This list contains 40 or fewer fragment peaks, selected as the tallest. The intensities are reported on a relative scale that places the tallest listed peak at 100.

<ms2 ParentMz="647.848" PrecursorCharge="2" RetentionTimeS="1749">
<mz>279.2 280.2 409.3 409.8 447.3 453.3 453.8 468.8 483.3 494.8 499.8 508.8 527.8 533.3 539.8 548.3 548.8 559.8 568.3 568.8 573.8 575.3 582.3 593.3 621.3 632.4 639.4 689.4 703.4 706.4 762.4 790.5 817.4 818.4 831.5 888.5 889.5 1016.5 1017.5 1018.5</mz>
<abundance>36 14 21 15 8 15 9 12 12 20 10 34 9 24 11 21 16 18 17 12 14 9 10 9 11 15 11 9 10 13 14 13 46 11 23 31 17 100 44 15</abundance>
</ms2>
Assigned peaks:
279.2: y(2)
762.4: y(7)
548.3: y(10)++
533.3: b(6)
703.4: b(8)
831.5: b(9)
888.5: b(10)
1016.5: b(11)
508.8: b(11)++
582.3: b(12)++
447.3: y(4)-NH3
575.3: y(5)-NH3
499.8: y(9)++ or b(11)-H2O++
889.5: b(10) isotope
1017.5: b(11) isotope
Top candidate: AGAPVHLGQGQFL
Match confidence: high, 99%
Modified residues: none
Chemical formula: C59H91N17O16
Explained intensity: 52%
Bond coverage: 7 of 12
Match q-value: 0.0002
Protein match: Nestin (NES, P48681)
Taxon: Homo sapiens
Residues whose order the peaks leave open: A1-A3, P4-H6, L7-G8

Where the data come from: The sample was prepared from Homo sapiens. Sample conditions: material: neural retina; clinical group: healthy (no visual impairment). Protease used: chymotrypsin. Recorded on timsTOF Pro 2. Fragments were measured at unit resolution, so match them within 0.5 m/z.